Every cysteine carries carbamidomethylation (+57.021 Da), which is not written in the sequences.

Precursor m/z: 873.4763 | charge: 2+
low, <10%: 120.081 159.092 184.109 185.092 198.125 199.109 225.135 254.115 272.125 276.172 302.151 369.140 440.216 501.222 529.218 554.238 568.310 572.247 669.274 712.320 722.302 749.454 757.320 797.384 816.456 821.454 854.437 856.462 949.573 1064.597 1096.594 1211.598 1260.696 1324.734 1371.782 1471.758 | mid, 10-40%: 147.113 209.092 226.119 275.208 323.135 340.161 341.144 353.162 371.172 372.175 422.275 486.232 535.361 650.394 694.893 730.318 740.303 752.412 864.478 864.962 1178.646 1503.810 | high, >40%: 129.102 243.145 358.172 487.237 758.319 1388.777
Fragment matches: 147.11 is y1, 275.21 is y2, 422.28 is y3, 535.36 is y4, 650.39 is y5, 749.45 is y6, 949.57 is y8, 1064.60 is y9, 1178.65 is y10, 1388.78 is y12, 694.89 is y12(2+), 1503.81 is y13, 752.41 is y13(2+), 816.46 is y14(2+), 243.15 is b2, 358.17 is b3, 568.31 is b5, 797.38 is b7, 1211.60 is b11, 1471.76 is b13, 129.10 is y1-18, 225.14 is b2-18, 226.12 is b2-17, 340.16 is b3-18, 341.14 is b3-17, 864.48 is precursor-18(2+), 864.96 is precursor-17(2+), 276.17 is int FK, 440.22 is int DPLN, 120.08 is imm. F
Proposed sequence: NKDPLNDTVVDLFKK
Match confidence: confident
Mods: none; Error: +1.2 ppm; Cleavages seen: 12 of 14; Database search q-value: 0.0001; Source protein: Myosin heavy chain, muscle (PSYICH_LOCUS1747, A0A9P0CBR1); Protein positions: 597-611; Observed mass: 1744.938 Da; Order not shown by the fragments: P4-L5, T8-V9

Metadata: This one is from Psylliodes chrysocephalus. Sample details: material: whole body, adult females (pool of 4). Proteins were proteolysed with trypsin. Fragment spectra were generated by HCD and measured on Q Exactive.